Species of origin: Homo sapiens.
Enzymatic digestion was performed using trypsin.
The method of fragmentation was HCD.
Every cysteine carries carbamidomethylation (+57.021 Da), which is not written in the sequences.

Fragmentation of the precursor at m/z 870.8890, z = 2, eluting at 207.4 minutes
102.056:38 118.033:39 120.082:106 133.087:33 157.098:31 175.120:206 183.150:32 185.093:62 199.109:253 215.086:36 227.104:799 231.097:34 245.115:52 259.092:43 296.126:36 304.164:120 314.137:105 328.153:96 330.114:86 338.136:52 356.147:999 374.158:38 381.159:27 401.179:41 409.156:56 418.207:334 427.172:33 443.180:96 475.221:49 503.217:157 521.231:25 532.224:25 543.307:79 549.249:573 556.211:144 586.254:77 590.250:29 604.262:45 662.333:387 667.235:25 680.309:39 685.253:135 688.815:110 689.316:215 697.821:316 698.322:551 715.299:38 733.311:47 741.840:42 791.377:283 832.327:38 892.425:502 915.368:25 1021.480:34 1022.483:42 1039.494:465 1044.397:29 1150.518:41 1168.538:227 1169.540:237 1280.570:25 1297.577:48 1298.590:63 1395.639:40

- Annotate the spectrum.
  PEE internal: 356.147
PE internal: 227.104
y4: 549.249
y7: 892.425
y8: 1039.494
y5: 662.333
y3: 418.207
y11++: 697.821
y6: 791.377
PE-CO internal: 199.109
y9 M+1: 1169.540
y9: 1168.538
y1: 175.120
PEEF internal: 503.217
y2: 304.164
y11-H2O++: 688.815
imm(F): 120.082
SPE internal: 314.137
SPEE internal: 443.180
y10 M+1: 1298.590
SP internal: 185.093
PEE-H2O internal: 338.136
y10: 1297.577
PEEFTE internal: 733.311
PEEFT internal: 604.262
EE internal: 259.092
y8-H2O M+1: 1022.483
y9-H2O: 1150.518
y3-NH3: 401.179
imm(E): 102.056
SPE-H2O internal: 296.126
TE internal: 231.097
y8-H2O: 1021.480
SP-CO internal: 157.098
y4-NH3: 532.224

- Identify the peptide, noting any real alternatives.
  CVSPEEFTEIMNQ(deam)R
Posterior probability: 99%

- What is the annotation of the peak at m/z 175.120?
  m/z 175.120 is due to y1, that is, the last residue (R), charge 1+.